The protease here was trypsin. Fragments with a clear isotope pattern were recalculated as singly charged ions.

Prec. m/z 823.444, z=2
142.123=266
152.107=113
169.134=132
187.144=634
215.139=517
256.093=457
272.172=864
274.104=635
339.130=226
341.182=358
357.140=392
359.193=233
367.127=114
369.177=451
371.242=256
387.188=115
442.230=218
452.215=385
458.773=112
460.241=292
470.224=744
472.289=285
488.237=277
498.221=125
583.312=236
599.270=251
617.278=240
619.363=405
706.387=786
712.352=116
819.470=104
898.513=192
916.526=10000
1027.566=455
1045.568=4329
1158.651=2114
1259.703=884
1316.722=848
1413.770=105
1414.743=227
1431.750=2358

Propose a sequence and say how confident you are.
LTN(deam)GTIEPLSFTVPR
Confidence in the match: firm, 99%

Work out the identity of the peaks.
272.172: y2; 371.242: y3; 472.289: y4; 619.363: y5; 706.387: y6; 819.470: y7; 916.526: y8; 1045.568: y9; 1158.651: y10; 1259.703: y11; 1316.722: y12; 1431.750: y13; 215.139: b2; 387.188: b4; 488.237: b5; 898.513: y8-H2O; 1027.566: y9-H2O; 369.177: b4-H2O; 470.224: b5-H2O; 583.312: b6-H2O; 712.352: b7-H2O; 187.144: a2; 359.193: a4; 460.241: a5; 256.093: int TN(deam)G-H2O; 274.104: int TN(deam)G

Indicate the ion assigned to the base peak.
m/z: 916.526 | Ion: y8 | Description: the last 8 residues (PLSFTVPR), charge 1+